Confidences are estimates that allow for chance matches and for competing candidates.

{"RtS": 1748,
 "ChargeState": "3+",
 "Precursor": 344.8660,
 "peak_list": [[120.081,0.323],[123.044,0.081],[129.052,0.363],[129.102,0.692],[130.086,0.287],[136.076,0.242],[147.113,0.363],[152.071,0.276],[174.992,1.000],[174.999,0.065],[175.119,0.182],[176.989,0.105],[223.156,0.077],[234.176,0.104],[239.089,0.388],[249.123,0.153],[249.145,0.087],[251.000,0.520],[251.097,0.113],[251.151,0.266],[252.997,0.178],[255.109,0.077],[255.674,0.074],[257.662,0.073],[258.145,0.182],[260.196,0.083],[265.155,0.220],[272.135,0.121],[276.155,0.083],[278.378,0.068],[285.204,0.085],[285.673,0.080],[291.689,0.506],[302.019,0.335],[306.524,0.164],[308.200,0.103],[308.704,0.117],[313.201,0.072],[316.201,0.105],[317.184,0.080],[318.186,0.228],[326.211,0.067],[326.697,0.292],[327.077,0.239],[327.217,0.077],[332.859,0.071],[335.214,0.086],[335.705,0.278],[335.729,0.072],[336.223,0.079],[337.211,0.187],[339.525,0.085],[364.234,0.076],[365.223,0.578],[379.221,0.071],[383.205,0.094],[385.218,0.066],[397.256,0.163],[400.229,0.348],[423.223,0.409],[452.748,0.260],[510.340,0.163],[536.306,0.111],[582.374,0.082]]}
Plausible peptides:
  DRKPLFEK [0.99]
Formula: C47H77N13O13 | Calculated monoisotopic mass: 1031.5764 Da | Precursor error: -0.2 ppm | Backbone bonds with an ion: 7 of 7 | Protein match: Clathrin heavy chain (CHC1, A0A1D8PPS9) | Taxon: Candida albicans | Measured neutral mass: 1031.576 Da | Residues whose order the peaks leave open: none
Annotated peaks: [(120.081, "F immonium"), (129.102, "y1-H2O"), (130.086, "y1-NH3"), (147.113, "y1"), (249.145, "b4²⁺"), (255.109, "b2-NH3"), (258.145, "y2-H2O"), (272.135, "b2"), (276.155, "y2"), (306.524, "y7³⁺"), (317.184, "y5²⁺"), (379.221, "b6²⁺"), (383.205, "b3-NH3"), (400.229, "b3"), (423.223, "y3"), (536.306, "y4")]

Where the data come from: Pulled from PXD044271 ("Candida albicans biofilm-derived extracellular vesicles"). The sample was obtained from Candida albicans. Sample details: strain: SC5314; material: biofilm-derived extracellular vesicles; medium: RPMI 1640 with HEPES; time: 48 h biofilm growth. The proteins underwent trypsin digestion. Run on Q Exactive HF.